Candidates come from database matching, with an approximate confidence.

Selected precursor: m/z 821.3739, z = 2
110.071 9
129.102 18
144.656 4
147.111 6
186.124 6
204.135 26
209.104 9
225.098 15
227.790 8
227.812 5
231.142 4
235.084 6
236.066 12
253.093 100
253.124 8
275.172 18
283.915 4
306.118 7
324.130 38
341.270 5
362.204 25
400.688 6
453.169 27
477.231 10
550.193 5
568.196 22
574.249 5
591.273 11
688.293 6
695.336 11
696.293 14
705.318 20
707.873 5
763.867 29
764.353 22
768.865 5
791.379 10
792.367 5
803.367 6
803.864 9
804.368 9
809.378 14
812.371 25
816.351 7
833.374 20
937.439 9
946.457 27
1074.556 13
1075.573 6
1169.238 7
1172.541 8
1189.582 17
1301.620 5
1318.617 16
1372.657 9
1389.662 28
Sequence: DHAEDKLQNNDSAGK
Confidence: very strong, 99%
Monoisotopic mass: 1640.7390 Da
Matched intensity: 80%
Cleavages seen: 14 of 14
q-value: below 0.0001
Protein: Serine/arginine-rich splicing factor 4 (Srsf4, Q8VE97)
Residues: 272-286
Organism: Mus musculus
Observed mass: 1640.733 Da
Order taken from the database: none
Ion assignments: 147.111 -> y1 +K, 204.135 -> y2 +G, 275.172 -> y3 +A, 362.204 -> y4 +S, 477.231 -> y5 +D, 591.273 -> y6 +N, 705.318 -> y7 +N, 833.374 -> y8 +Q, 946.457 -> y9 +L, 1074.556 -> y10 +K, 1189.582 -> y11 +D, 1318.617 -> y12 +E, 1389.662 -> y13 +A, 695.336 -> y13(2+), 763.867 -> y14(2+) +H, 253.093 -> b2 +DH, 324.130 -> b3 +A, 453.169 -> b4 +E, 568.196 -> b5 +D, 696.293 -> b6 +K, 809.378 -> b7 +L, 937.439 -> b8 +Q, 129.102 -> y1-H2O, 186.124 -> y2-H2O, 574.249 -> y6-NH3, 688.293 -> y7-NH3, 816.351 -> y8-NH3, 1172.541 -> y11-NH3, 235.084 -> b2-H2O, 306.118 -> b3-H2O, 550.193 -> b5-H2O, 225.098 -> a2, 812.371 -> parent-H2O(2+), 209.104 -> int(HA), 110.071 -> H immonium

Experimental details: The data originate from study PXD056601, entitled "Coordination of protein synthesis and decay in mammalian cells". Taxonomy: Mus musculus. Proteins were cut into peptides with trypsin. Fragmentation was carried out by HCD, with Orbitrap Exploris 480 as the instrument.